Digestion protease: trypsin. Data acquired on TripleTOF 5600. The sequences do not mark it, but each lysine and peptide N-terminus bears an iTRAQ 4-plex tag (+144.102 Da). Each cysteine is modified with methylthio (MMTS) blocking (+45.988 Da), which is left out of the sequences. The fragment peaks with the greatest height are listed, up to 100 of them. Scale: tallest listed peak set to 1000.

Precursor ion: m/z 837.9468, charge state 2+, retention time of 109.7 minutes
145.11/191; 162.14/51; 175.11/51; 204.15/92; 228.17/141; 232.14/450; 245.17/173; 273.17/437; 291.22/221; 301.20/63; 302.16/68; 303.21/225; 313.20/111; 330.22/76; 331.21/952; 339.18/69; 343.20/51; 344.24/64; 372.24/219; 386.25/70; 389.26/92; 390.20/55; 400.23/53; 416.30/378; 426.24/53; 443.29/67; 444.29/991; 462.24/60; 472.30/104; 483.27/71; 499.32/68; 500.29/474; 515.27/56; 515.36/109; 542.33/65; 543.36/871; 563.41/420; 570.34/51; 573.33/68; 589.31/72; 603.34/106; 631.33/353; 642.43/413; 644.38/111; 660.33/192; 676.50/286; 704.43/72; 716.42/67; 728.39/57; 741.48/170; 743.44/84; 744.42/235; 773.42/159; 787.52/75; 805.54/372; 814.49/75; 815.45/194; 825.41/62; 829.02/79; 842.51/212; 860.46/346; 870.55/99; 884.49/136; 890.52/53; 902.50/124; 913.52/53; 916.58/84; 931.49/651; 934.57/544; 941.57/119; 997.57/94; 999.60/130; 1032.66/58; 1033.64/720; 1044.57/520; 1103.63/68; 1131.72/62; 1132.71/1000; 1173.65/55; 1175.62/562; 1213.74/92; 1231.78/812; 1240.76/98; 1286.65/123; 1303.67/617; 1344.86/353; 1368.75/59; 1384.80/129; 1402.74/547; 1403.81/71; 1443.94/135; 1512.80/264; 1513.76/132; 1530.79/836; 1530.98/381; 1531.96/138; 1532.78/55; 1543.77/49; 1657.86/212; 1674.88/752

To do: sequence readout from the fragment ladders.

Neutral mass 1673.879 Da (precursor m/z 837.9468, 2+).

The y series goes from the C-terminus, and its starting value is water plus a proton (19.018):
y? 390.20: +371.18 = an open gap
y? 589.31: +199.11 = possibly A + Q
y? 660.33: +71.02 = A
y? 773.42: +113.09 = L/I
y? 860.46: +87.04 = S
y? 931.49: +71.03 = A
y? 1044.57: +113.08 = L/I
y? 1175.62: +131.05 = M
y? 1303.67: +128.05 = Q
y? 1402.74: +99.07 = V
Last y ion to MH+: 272.15 = Q with the terminal +144.10

b ladder, starting at 1.007 for a proton, read from the N-terminus:
b1 273.17: +272.16 = Q with the terminal +144.10
b2 372.24: +99.07 = V
b3 500.29: +128.05 = Q
b4 631.33: +131.04 = M
b5 744.42: +113.09 = L/I
b6 815.45: +71.03 = A
b7 902.50: +87.05 = S

Partial sequence: QVQMLASLA<199.11><371.18>. Mass does not tell L from I, so L stands for either.

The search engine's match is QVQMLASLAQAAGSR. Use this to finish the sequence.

The gap of 199.11 is QA, calculated 199.096.
The gap of 371.18 is AGSR, calculated 371.192.
Calculated mass 1673.900 Da; observed 1673.879 Da.

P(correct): 0.99
Identified fragments: y4 = 390.20, y6 = 589.31, y7 = 660.33, y8 = 773.42, y9 = 860.46, y10 = 931.49, y11 = 1044.57, y12 = 1175.62, y13 = 1303.67, y14 = 1402.74, b1 = 273.17, b2 = 372.24, b3 = 500.29, b4 = 631.33, b5 = 744.42, b6 = 815.45, b7 = 902.50, y13-NH3 = 1286.65, b3-NH3 = 483.27, b7-H2O = 884.49, b8-H2O = 997.57, a1 = 245.17, a2 = 344.24, a3 = 472.30, a4 = 603.34, a5 = 716.42, cleaved tag = 145.11